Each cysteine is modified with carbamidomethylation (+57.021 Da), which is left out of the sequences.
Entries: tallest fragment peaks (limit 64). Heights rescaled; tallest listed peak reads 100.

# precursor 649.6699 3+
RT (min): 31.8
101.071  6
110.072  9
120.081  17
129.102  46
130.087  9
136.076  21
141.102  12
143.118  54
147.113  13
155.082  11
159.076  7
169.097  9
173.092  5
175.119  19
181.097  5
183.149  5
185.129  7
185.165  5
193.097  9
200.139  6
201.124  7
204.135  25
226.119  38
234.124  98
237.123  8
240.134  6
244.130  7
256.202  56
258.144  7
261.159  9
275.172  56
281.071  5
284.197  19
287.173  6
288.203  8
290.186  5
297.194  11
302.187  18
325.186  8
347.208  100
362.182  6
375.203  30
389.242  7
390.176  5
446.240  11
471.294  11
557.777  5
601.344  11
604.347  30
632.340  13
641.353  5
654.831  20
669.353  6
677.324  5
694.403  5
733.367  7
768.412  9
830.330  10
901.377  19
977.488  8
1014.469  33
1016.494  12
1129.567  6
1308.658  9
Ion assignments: 147.113 = y1 +K; 977.488 = y8; 557.777 = y9^2+ +H; 1308.658 = y11 +PP; 654.831 = y11^2+; 173.092 = b2 +AT; 244.130 = b3 +A; 129.102 = y1-H2O; 130.087 = y1-NH3; 155.082 = b2-H2O; 226.119 = b3-H2O; 101.071 = immonium Q; 110.072 = immonium H; 120.081 = immonium F
ID: ATAAPAGVPPHPQDLEFTK
Reliability: probable, 90%
PTMs: none
Elemental formula: C88H135N23O27
Calculated monoisotopic mass: 1945.9898 Da
Cleavages seen: 6 of 18
Residues whose order the peaks leave open: A1-T2, A4-V8, P12-T18

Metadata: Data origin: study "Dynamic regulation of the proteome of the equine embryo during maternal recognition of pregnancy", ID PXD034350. Sample origin: Equus caballus. Embryo samples concentrated on 10K Amicon filters, short SDS-PAGE, in-gel reduction, alkylation, LysC and trypsin digestion; nano-LC on a 50 cm C18 EasySpray column coupled to a Q Exactive HF-X, data-dependent acquisition, MaxQuant analysis. The sample: material: embryo (conceptus). Digestion of the proteins employed trypsin. Spectra were acquired by HCD fragmentation.